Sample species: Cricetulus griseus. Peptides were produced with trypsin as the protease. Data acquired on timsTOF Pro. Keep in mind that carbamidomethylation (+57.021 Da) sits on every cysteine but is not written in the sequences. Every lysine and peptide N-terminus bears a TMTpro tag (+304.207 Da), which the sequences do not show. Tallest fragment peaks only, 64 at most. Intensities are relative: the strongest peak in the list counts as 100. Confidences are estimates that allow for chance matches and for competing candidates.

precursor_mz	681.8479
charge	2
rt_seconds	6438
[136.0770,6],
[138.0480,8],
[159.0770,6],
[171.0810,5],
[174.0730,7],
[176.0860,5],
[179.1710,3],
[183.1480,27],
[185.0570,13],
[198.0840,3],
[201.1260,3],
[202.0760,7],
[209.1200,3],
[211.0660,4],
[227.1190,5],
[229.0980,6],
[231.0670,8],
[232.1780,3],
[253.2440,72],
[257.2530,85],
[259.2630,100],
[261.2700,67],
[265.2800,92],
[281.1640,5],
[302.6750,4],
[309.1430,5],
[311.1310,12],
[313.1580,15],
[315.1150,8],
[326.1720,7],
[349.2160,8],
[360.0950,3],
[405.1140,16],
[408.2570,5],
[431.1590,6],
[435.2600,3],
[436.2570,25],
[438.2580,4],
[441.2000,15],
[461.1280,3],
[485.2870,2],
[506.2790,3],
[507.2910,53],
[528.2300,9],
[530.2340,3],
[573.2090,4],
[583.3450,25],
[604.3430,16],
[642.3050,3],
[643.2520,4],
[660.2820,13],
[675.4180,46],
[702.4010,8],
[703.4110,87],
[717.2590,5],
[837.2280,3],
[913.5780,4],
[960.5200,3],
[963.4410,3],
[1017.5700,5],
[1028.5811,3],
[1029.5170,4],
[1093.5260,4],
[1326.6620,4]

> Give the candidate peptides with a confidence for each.
MAPVPLDDSN [98%]

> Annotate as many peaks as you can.
- 326.1720: internal PLD
- 408.2570: a1
- 436.2570: b1
- 441.2000: internal PLDD
- 507.2910: b2
- 528.2300: internal PLDDS
- 604.3430: b3
- 643.2520: y6-NH3
- 660.2820: y6
- 675.4180: a4
- 703.4110: b4
- 1028.5811: b7

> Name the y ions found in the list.
y6.

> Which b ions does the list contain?
b1, b2, b3, b4 and b7.

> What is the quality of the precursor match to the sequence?
m/z calculated: 681.8484. Resulting error: -0.7 ppm.